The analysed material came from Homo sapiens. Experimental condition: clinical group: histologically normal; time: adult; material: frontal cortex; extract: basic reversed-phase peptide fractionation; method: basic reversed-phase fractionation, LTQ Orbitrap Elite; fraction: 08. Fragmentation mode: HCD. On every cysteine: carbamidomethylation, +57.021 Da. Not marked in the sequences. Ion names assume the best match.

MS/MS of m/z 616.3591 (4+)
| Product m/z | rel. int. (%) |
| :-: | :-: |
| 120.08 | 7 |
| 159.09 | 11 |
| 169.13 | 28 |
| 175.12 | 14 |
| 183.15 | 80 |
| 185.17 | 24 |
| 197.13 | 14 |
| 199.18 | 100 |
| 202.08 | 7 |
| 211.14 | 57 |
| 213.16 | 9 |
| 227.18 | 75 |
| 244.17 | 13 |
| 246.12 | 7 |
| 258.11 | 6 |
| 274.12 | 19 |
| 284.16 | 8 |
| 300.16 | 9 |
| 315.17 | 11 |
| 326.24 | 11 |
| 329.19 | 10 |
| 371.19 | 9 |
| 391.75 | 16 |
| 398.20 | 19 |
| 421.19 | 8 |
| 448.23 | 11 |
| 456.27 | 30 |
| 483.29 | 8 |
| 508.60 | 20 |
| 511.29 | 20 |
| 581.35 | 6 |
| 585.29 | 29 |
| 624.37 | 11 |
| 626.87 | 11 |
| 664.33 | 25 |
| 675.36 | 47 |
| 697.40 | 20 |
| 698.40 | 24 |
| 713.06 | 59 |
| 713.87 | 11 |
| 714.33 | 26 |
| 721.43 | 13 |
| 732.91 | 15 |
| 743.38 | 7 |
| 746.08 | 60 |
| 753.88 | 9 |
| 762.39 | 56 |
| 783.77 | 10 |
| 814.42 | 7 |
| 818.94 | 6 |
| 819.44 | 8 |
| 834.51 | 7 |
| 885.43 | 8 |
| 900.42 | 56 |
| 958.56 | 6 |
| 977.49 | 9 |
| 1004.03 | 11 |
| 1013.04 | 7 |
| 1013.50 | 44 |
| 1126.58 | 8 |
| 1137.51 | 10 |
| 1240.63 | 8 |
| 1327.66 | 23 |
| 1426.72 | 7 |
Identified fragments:
- 199.18: a2
- 227.18: b2
- 746.08: y20+++
- 713.06: y19+++
- 675.36: y18+++
- 456.27: y8++
- 391.75: y7++
- 732.91: y13++
- 175.12: y1
- 326.24: b3
- 626.87: y11++
- 1004.03: y18-NH3++
- 783.77: y21+++
- 329.19: y3
- 581.35: y5-NH3
Best match: ILVIGMTNRPDLIDEALLRPGR - probable, 90%
Formula: C108H188N32O31S; Monoisotopic mass: 2461.3839 Da; Precursor mass error: +9.5 ppm; Protein: Vesicle-fusing ATPase (NSF, P46459); Residues: 367-388; Stretches of unproven order: G5-R9, P10-D11, L12-D14, A16-R19, P20-G21
Probable co-eluting peptide: IPLPVSNILWEHCIR (3+), giving b2 211.14, y3 448.23, y4 585.29, b7 721.43, b8 834.51, y6 900.42, y7 1013.50, y8 1126.58, y9 1240.63, y10 1327.66, y11 1426.72